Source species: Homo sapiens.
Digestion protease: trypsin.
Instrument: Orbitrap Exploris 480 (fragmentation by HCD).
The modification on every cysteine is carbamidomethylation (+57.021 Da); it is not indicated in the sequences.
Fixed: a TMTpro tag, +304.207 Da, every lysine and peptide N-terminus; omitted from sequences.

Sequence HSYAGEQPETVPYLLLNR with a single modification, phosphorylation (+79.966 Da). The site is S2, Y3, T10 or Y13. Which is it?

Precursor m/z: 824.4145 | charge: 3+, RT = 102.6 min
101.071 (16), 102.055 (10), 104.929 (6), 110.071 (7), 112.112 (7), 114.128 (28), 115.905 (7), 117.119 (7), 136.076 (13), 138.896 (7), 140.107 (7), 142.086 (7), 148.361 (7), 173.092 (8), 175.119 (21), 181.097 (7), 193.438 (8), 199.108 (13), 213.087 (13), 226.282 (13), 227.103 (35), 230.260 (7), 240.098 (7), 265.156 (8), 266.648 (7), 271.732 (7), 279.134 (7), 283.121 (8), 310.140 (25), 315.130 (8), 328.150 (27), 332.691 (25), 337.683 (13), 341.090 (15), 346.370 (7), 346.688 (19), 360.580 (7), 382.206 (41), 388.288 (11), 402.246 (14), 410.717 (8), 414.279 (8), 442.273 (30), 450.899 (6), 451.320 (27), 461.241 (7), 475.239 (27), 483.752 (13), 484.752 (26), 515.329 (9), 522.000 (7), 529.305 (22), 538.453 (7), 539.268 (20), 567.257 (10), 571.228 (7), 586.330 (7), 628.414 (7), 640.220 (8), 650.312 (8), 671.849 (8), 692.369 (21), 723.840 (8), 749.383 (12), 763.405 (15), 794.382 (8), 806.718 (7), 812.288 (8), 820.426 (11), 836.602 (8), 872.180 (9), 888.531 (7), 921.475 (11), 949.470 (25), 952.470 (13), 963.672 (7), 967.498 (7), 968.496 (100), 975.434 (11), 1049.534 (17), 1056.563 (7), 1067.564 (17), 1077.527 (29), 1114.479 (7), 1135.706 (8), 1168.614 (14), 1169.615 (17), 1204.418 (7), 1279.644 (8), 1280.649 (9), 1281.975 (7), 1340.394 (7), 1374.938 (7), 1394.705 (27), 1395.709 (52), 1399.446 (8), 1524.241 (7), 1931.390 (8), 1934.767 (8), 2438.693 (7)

The site turns out to be Y13: HSYAGEQPETVPY[Phospho]LLLNR. y7^2 at 484.752, y7 at 968.496 and y8 at 1067.564 can be explained by Y13 but not by T10. ion(s): b4^2 at 382.206, y7 at 968.496 and b7 at 1077.527 | fits: Y13 | does not fit: Y3. It is Y13, and not S2, that fits b4^2 at 382.206, y7 at 968.496 and b7 at 1077.527.

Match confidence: 99%
Assigned peaks:
175.119 y1
402.246 y3
515.329 y4
628.414 y5
968.496 y7
484.752 y7^2
1067.564 y8
1168.614 y9
1394.705 y11
442.273 b1
529.305 b2
265.156 b2^2
692.369 b3
346.688 b3^2
763.405 b4
382.206 b4^2
820.426 b5
410.717 b5^2
949.470 b6
475.239 b6^2
1077.527 b7
539.268 b7^2
1279.644 y10-18
337.683 b3-18^2
414.279 a1
921.475 a6
1049.534 a7
199.108 internal-PE-28
227.103 internal-PE
310.140 internal-PET-18
315.130 internal-GEQ
328.150 internal-PET
341.090 internal-PY[Phospho]
567.257 internal-PY[Phospho]LL
794.382 internal-PY[Phospho]LLLN
101.071 imm Q
102.055 imm E
110.071 imm H
136.076 imm Y
1169.615 y9 isotope
1280.649 y10-18 isotope